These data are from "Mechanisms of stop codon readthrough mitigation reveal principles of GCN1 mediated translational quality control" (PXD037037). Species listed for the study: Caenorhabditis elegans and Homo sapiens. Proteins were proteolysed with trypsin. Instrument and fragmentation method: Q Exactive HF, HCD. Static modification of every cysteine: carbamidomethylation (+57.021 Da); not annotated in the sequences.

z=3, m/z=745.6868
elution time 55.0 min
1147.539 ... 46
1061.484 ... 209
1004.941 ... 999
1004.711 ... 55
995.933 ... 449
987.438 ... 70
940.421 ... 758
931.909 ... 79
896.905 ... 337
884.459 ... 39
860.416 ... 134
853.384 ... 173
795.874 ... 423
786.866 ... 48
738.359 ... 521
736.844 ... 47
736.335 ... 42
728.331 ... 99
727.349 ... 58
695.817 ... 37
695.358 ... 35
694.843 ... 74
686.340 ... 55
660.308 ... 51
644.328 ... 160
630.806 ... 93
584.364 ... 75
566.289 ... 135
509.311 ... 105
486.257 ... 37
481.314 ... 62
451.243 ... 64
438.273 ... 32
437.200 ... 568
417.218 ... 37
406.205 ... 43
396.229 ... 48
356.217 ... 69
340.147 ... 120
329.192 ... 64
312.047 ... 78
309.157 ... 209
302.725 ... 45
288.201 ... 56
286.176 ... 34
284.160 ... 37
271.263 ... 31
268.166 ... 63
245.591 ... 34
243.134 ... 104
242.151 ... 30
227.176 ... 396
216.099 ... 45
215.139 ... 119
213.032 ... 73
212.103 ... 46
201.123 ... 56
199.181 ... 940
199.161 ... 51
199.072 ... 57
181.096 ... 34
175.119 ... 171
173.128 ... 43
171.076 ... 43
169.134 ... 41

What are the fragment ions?
175.119 -> y1 +R, 329.192 -> y3 +GP, 584.364 -> y5 +VR, 451.243 -> y8^2+ +STE, 566.289 -> y10^2+ +TE, 630.806 -> y11^2+ +E, 694.843 -> y12^2+ +Q, 738.359 -> y13^2+ +S, 795.874 -> y14^2+ +D, 853.384 -> y15^2+ +D, 896.905 -> y16^2+ +S, 940.421 -> y17^2+ +S, 1004.941 -> y18^2+ +E, 1061.484 -> y19^2+ +L, 227.176 -> b2 +LL, 356.217 -> b3 +E, 884.459 -> y8-NH3, 686.340 -> y12-NH3^2+, 786.866 -> y14-H2O^2+, 931.909 -> y17-NH3^2+, 995.933 -> y18-H2O^2+, 199.181 -> a2, 215.139 -> internal LE-CO, 216.099 -> internal SQ, 243.134 -> internal LE

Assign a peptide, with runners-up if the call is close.
LLESSDDSQETESTEVRGPR
P(correct): 99%